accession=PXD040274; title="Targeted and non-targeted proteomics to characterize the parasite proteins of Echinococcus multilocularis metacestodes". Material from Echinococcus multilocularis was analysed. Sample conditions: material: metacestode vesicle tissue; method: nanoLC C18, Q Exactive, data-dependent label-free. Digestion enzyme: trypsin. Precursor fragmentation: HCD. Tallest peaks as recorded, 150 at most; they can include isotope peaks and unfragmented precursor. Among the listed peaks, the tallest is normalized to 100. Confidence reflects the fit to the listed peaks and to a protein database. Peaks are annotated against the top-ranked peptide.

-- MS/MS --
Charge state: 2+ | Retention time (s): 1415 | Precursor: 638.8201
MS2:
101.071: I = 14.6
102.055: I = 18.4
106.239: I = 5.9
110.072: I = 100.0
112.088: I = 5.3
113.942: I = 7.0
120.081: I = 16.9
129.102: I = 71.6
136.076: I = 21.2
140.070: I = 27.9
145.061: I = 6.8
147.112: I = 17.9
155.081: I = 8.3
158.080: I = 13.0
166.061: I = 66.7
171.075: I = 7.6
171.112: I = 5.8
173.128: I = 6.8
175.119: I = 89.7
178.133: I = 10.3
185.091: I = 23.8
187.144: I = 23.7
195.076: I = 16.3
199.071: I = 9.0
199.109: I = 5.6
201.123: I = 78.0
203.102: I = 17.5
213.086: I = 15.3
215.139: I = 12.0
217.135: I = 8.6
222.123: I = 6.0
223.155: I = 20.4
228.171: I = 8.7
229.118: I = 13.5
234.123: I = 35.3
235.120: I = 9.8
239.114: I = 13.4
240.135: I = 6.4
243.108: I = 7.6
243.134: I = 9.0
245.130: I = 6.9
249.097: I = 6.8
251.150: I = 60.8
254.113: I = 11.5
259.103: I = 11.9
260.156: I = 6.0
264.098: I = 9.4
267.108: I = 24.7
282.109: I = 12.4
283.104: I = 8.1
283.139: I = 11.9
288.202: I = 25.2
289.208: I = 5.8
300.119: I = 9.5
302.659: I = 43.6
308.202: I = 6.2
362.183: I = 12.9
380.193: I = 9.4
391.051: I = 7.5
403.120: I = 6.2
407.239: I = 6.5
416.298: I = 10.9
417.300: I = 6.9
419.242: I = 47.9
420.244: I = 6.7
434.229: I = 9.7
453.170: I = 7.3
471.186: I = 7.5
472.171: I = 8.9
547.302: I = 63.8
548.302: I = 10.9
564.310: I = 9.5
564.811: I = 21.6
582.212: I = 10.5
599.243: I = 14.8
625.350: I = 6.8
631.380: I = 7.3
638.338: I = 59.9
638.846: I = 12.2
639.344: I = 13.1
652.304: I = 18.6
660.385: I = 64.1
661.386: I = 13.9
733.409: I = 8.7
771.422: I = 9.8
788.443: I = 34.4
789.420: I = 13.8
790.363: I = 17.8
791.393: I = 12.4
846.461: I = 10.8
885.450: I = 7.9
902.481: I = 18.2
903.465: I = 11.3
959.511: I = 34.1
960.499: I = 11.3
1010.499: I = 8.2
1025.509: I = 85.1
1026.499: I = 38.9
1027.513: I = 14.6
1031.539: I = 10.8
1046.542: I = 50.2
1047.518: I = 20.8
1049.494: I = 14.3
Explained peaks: y(1) at 175.12 | y(2) at 288.20 | y(3) at 419.24 | y(4) at 547.30 | y(5) at 660.39 | y(6) at 788.44 | y(7) at 902.48 | y(8) at 959.51 | y(9) at 1046.54 | y(6)-NH3 at 771.42 | y(7)-NH3 at 885.45 | b(2)-H2O at 213.09 | b(3)-H2O at 300.12 | b(5)-H2O at 471.19 | b(5)-NH3 at 472.17 | b(6)-H2O at 599.24 | a(1) at 102.06 | a(2) at 203.10 | int SGN at 259.10 | imm(Q) at 101.07 | imm(R-NH3) at 112.09 | y(2)+i at 289.21 | y(3)+i at 420.24 | y(4)+i at 548.30 | y(5)+i at 661.39
Best match: ETSGNQLQMIR, probability 0.99
PTMs: none | Formula: C51H89N17O19S | Calculated mass: 1275.6241 Da | Explained intensity: 30% | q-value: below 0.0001 | Organism: Echinococcus multilocularis | Neutral mass: 1275.626 Da | Residues the ladder does not order: E1-T2